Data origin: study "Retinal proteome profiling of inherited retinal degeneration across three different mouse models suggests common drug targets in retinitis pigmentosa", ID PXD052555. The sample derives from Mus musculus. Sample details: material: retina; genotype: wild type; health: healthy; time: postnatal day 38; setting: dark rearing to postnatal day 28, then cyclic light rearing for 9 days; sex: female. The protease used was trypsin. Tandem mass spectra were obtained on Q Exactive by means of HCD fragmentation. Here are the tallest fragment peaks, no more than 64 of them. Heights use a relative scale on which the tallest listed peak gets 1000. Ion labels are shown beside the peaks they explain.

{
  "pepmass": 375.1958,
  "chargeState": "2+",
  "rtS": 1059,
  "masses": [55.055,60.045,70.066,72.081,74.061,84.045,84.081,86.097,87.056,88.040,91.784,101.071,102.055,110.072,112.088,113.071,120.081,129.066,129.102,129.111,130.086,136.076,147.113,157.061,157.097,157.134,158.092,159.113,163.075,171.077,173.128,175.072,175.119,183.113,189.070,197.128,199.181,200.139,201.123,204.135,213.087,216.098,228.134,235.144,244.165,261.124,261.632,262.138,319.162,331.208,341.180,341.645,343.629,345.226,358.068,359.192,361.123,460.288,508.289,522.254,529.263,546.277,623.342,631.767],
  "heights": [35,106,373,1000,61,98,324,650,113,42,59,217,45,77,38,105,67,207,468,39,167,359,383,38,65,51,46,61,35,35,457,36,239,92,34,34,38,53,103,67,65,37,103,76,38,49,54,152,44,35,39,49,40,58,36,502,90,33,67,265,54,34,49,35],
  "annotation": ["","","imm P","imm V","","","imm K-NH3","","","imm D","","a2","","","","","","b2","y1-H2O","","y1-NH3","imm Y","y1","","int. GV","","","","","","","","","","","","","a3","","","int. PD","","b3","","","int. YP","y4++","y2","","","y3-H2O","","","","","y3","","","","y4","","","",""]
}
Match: AGVYPDK
P(correct): 99%
Monoisotopic mass: 748.3756 Da | Precursor error: +2.0 ppm | Intensity explained: 57% | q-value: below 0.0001